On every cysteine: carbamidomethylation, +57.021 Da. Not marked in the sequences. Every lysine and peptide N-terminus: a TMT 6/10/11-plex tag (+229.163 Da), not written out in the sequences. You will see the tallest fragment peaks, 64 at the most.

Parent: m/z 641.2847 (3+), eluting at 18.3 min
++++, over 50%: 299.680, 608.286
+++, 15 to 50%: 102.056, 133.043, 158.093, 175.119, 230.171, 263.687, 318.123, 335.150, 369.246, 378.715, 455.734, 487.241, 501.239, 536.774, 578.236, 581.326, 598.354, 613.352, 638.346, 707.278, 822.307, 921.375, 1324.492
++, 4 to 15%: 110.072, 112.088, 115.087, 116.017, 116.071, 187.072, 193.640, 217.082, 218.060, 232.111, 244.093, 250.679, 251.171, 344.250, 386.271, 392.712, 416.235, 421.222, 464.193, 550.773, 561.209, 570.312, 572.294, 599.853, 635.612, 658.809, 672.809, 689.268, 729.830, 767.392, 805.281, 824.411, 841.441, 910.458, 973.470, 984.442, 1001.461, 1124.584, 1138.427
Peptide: RPDGEGCVDENECR [very high]
Molecular formula: C71[13C]4H121N24[15N]O30S2
Precursor error: +3.4 ppm
From protein: Fibrillin-2 (Fbn2, Q61555)
Position in protein: 2323-2336
Protein's organism: Mus musculus
Order taken from the database: P2-D3, G4-E5
Fragment assignments: 299.68 b3++ | 608.29 b9++ | 707.28 y5+ | 822.31 y6+ | 335.15 y2+ | 175.12 y1+ | 133.04 imm. C(cam) | 501.24 b7++ | 578.24 y4+ | 638.35 b4-NH3+ | 102.06 imm. E | 230.17 tag ion | 1324.49 y11+ | 318.12 y2-NH3+ | 598.35 b3+ | 158.09 y1-NH3+ | 581.33 b3-NH3+ | 921.38 y7+ | 824.41 b6-NH3+ | 392.71 b5++ | 112.09 imm. R-NH3 | 767.39 b5-NH3+ | 672.81 b10++ | 689.27 y5-H2O+ | 729.83 b11++ | 561.21 y4-NH3+ | 1138.43 y9+ | 984.44 b7-NH3+ | 386.27 b1+ | 464.19 y3+ | 193.64 b1++ | 244.09 internal EN | 550.77 b8++ | 421.22 b6++ | 973.47 a7+ | 805.28 y6-NH3+ | 218.06 internal GC | 841.44 b6+ | 635.61 precursor-NH3+++ | 187.07 internal GE | 1001.46 b7+

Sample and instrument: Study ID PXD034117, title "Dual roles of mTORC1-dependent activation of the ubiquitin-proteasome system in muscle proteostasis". Taxonomy: Mus musculus. Sample details: material: skeletal muscle. enzyme=trypsin. The measurements were made on Q Exactive HF.